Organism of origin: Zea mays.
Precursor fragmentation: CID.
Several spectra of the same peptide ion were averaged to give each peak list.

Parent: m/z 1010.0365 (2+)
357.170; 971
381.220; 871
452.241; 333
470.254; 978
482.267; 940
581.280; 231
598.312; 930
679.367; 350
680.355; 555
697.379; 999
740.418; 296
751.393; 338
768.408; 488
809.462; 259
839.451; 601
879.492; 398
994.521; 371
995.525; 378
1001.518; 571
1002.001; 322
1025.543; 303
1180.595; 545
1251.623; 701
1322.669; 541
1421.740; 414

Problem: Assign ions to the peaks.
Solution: 381.220 [y3 +PHK], 482.267 [y4 +T], 879.492 [y8], 994.521 [y9 +D], 1180.595 [y10 +W], 1251.623 [y11 +A], 1322.669 [y12 +A], 1421.740 [y13 +V], 357.170 [b3 +ENL], 470.254 [b4 +L], 598.312 [b5 +Q], 697.379 [b6 +V], 768.408 [b7 +A], 839.451 [b8 +A], 452.241 [b4-18], 581.280 [b5-17], 679.367 [b6-18], 680.355 [b6-17], 751.393 [b7-17], 740.418 [a7], 1001.518 [prec-17^2], 995.525 [y9 13C]

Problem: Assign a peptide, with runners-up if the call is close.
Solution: ENLLQVAAWDANLVTPHK, 99%